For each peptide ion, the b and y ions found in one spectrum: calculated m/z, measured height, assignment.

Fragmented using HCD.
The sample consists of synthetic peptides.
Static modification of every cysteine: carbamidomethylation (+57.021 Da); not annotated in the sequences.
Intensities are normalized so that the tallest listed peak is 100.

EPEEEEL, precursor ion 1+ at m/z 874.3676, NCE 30
614.230 <100> (b5)
356.145 <87> (b3)
485.188 <87> (b4)
227.103 <73> (b2)
743.273 <67> (b6)
132.102 <47> (y1)
745.325 <33> (y6)
261.145 <27> (y2)

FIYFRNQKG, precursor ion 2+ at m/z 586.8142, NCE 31
912.469 <100> (y7)
261.160 <35> (b2)
456.738 <31> (y7 2+)
749.405 <23> (y6)
513.280 <13> (y8 2+)
969.494 <10> (b7)
204.134 <9> (y2)
602.337 <6> (y5)
424.223 <5> (b3)
1025.553 <5> (y8)
727.393 <3> (b5)
841.436 <3> (b6)
375.206 <1> (y6 2+)

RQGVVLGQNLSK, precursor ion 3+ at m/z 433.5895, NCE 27
540.325 <100> (b5)
646.352 <93> (y6)
441.257 <74> (b4)
759.436 <40> (y7)
342.188 <14> (b3)
380.222 <10> (y7 2+)
461.272 <10> (y4)
589.330 <9> (y5)
234.145 <7> (y2)
653.409 <7> (b6)
858.504 <6> (y8)
221.132 <5> (b4 2+)
147.113 <4> (y1)
347.229 <3> (y3)
270.666 <2> (b5 2+)
285.167 <2> (b2)
710.431 <2> (b7)
323.680 <1> (y6 2+)
533.312 <1> (b10 2+)

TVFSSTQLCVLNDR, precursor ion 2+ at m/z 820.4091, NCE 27
776.372 <100> (y6)
201.123 <92> (b2)
1292.626 <90> (y11)
889.456 <70> (y7)
1439.695 <67> (y12)
1017.515 <63> (y8)
1118.562 <61> (y9)
1205.594 <56> (y10)
517.273 <55> (y4)
720.351 <54> (y12 2+)
404.189 <35> (y3)
616.341 <29> (y5)
175.119 <22> (y1)
348.192 <21> (b3)
290.146 <16> (y2)

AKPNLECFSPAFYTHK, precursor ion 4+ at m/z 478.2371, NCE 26
863.441 <100> (y7)
432.224 <91> (y7 2+)
629.290 <57> (y10 2+)
950.473 <41> (y8)
475.740 <39> (y8 2+)
695.351 <36> (y5)
200.139 <31> (b2)
524.319 <31> (b5)
549.274 <28> (y9 2+)
548.283 <25> (y4)
766.388 <23> (y6)
411.235 <19> (b4)
385.219 <14> (y3)
653.362 <13> (b6)
570.936 <11> (y14 3+)
284.172 <10> (y2)
419.862 <9> (y10 3+)
327.184 <8> (b6 2+)
348.179 <6> (y5 2+)
813.392 <6> (b7)
147.113 <5> (y1)
693.811 <5> (y11 2+)
1097.542 <5> (y9)
274.645 <3> (y4 2+)
524.250 <2> (b9 2+)
297.192 <1> (b3)
383.698 <1> (y6 2+)

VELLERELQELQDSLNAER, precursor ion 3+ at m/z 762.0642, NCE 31
804.385 <100> (y7)
932.443 <91> (y8)
229.118 <77> (b2)
689.358 <54> (y6)
1028.537 <49> (y17 2+)
915.453 <38> (y15 2+)
1239.658 <38> (b10)
620.333 <32> (b10 2+)
982.557 <32> (b8)
489.242 <30> (y4)
342.202 <27> (b3)
971.995 <26> (y16 2+)
602.326 <23> (y5)
1110.615 <23> (b9)
1045.527 <22> (y9)
555.811 <16> (b9 2+)
869.473 <16> (b7)
1174.570 <16> (y10)
175.119 <14> (y1)
1352.742 <14> (b11)
375.199 <12> (y3)
898.475 <11> (b15 2+)
1093.058 <11> (y18 2+)
304.162 <7> (y2)
850.932 <7> (y14 2+)
455.286 <5> (b4)
466.725 <5> (y8 2+)
740.430 <5> (b6)
435.240 <3> (b7 2+)
491.782 <3> (b8 2+)
676.875 <3> (b11 2+)
1302.628 <3> (y11)
584.329 <1> (b5)

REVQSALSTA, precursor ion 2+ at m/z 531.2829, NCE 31
671.347 <100> (b6)
784.431 <92> (b7)
191.103 <47> (y2)
871.463 <42> (b8)
513.278 <32> (b4)
600.310 <25> (b5)
278.135 <11> (y3)
336.177 <10> (b6 2+)
300.659 <7> (b5 2+)
436.235 <7> (b8 2+)
385.219 <4> (b3)
392.719 <3> (b7 2+)
972.511 <2> (b9)
286.151 <1> (b2)

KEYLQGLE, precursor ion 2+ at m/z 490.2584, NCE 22
832.456 <100> (b7)
148.060 <98> (y1)
719.372 <88> (b6)
662.351 <40> (b5)
360.190 <24> (b6 2+)
318.166 <21> (y3)
446.225 <16> (y4)
534.292 <16> (b4)
261.145 <12> (y2)
416.732 <10> (b7 2+)
421.208 <8> (b3)
559.309 <6> (y5)
331.679 <5> (b5 2+)
258.145 <4> (b2)
722.372 <4> (y6)

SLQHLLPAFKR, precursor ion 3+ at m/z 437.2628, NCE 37
618.372 <100> (y5)
521.319 <43> (y4)
175.119 <37> (y1)
450.282 <30> (y3)
466.241 <29> (b4)
309.690 <24> (y5 2+)
579.325 <23> (b5)
731.456 <20> (y6)
844.540 <19> (y7)
303.214 <10> (y2)
201.123 <8> (b2)
692.409 <7> (b6)
504.287 <5> (b9 2+)
329.182 <4> (b3)
491.303 <3> (y8 2+)
225.645 <2> (y3 2+)
261.163 <2> (y4 2+)
290.166 <2> (b5 2+)

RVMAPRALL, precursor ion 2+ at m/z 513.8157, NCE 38
458.254 <100> (b4)
771.455 <100> (y7)
356.208 <85> (b6 2+)
870.523 <69> (y8)
132.102 <43> (y1)
569.377 <36> (y5)
391.726 <33> (b7 2+)
640.414 <27> (y6)
245.186 <23> (y2)
448.268 <23> (b8 2+)
387.217 <19> (b3)
555.307 <17> (b5)

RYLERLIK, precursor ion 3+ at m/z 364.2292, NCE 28
359.703 <100> (b5 2+)
416.245 <56> (b6 2+)
472.787 <44> (b7 2+)
147.113 <18> (y1)
320.172 <11> (b2)
562.298 <8> (b4)
433.256 <6> (b3)
260.197 <3> (y2)
265.195 <3> (y4 2+)
467.790 <2> (y7 2+)
658.425 <2> (y5)
831.484 <2> (b6)
187.144 <1> (y3 2+)
771.509 <1> (y6)
934.572 <1> (y7)

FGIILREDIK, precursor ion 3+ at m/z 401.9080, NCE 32
260.197 <100> (y2)
147.113 <88> (y1)
528.824 <31> (y9 2+)
886.536 <31> (y7)
773.452 <28> (y6)
205.097 <18> (b2)
443.771 <15> (y7 2+)
660.367 <9> (y5)
500.314 <6> (y8 2+)
318.181 <4> (b3)
387.229 <4> (y6 2+)
375.224 <3> (y3)
944.520 <3> (b8)

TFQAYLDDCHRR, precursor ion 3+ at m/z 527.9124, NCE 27
667.307 <100> (y10 2+)
603.278 <55> (y9 2+)
567.759 <19> (y8 2+)
249.123 <11> (b2)
740.841 <7> (y11 2+)
372.172 <6> (y5 2+)
314.658 <5> (y4 2+)
486.227 <5> (y7 2+)
377.182 <3> (b3)
429.685 <3> (y6 2+)
175.119 <2> (y1)
628.310 <2> (y4)
743.337 <1> (y5)

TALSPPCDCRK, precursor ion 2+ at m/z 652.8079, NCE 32
466.707 <100> (y7 2+)
932.408 <68> (y7)
173.092 <28> (b2)
835.355 <25> (y6)
1019.440 <25> (y8)
510.223 <22> (y8 2+)
286.176 <16> (b3)
418.181 <14> (y6 2+)
463.245 <13> (y3)
373.208 <10> (b4)
1132.524 <6> (y9)
566.766 <5> (y9 2+)
738.302 <3> (y5)
578.271 <2> (y4)
602.284 <2> (y10 2+)
369.655 <1> (y5 2+)
1002.402 <1> (b9)